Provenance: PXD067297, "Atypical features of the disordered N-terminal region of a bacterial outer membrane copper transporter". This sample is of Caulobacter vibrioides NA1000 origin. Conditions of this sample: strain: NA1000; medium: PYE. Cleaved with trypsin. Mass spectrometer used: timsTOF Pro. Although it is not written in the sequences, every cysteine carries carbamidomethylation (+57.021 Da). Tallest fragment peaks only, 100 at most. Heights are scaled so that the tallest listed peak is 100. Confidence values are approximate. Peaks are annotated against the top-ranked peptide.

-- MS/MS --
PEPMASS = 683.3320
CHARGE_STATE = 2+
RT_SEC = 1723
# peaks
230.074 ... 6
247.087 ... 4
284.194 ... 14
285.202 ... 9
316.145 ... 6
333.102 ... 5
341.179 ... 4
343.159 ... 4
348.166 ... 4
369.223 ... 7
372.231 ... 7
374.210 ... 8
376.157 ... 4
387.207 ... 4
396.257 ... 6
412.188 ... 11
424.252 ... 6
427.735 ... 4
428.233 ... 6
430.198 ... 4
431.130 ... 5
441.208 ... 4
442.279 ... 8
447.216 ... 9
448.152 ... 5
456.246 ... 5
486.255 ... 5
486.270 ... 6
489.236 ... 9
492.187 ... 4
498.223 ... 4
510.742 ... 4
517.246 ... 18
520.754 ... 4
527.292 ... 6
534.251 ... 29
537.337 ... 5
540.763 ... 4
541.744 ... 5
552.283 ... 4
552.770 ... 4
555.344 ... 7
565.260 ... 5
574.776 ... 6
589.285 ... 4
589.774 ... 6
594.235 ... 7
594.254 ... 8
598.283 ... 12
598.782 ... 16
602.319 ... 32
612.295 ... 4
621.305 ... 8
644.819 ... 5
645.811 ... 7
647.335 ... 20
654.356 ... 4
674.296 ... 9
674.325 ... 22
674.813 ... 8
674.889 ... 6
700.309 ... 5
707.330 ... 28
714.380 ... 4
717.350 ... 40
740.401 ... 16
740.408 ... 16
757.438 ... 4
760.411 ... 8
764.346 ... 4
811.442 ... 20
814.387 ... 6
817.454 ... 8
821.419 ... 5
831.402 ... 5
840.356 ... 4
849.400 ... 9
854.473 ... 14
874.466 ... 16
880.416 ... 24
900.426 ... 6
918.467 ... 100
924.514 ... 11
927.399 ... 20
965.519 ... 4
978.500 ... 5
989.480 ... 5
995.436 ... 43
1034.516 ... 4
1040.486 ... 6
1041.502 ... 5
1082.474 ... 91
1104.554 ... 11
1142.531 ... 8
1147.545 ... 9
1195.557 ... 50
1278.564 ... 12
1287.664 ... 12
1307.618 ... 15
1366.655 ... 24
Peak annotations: y3 +QAR at 374.210, y4 +D at 489.236, y5 +L at 602.319, y6 +D at 717.350, y7 +Y at 880.416, y8 +D at 995.436, y8^2 at 498.223, y9 +S at 1082.474, y9^2 at 541.744, y10 +L at 1195.557, y10^2 at 598.283, b3 +AVL at 284.194, b5 +SD at 486.255, b7 +YD at 764.346, y10-H2O^2 at 589.285, y10-NH3^2 at 589.774, p-H2O^2 at 674.325, p-NH3^2 at 674.813, y10^2+i at 598.782
Best hit: AVLSDYDLDQAR
Est. probability: 0.99
Close rivals: none
Molecular formula: C58H92N16O22
Theoretical neutral mass: 1364.6572 Da
Mass error: -5.7 ppm
Bond coverage: 8 of 11
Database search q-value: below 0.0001
Source protein: 2-oxoglutarate-dependent ethylene/succinate-forming enzyme (CCNA_00200, A0A0H3C4P2)
Residues: 35-46
Organism: Caulobacter vibrioides
Precursor neutral mass: 1364.649 Da
Cleavage: one end was not made by the enzyme